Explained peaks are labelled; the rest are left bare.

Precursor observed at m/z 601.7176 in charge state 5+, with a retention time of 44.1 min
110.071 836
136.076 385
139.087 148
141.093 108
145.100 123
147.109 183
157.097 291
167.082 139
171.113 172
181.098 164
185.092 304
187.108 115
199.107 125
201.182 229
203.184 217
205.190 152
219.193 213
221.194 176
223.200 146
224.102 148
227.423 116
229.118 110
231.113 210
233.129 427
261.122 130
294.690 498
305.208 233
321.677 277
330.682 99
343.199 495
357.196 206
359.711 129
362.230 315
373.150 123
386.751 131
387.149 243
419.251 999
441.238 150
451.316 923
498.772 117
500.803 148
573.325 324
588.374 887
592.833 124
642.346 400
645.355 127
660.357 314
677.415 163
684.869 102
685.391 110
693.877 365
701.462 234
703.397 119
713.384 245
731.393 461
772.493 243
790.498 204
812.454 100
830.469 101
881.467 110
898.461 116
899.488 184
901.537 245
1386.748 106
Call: no confident match

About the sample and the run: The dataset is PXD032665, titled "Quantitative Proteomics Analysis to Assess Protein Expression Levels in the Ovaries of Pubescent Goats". organism=Capra hircus. Sample details: strain: Anhui white goat; material: ovary; itraq mix: prepubertal and pubertal ovaries. The proteins had been digested by trypsin. The data come from Q Exactive HF.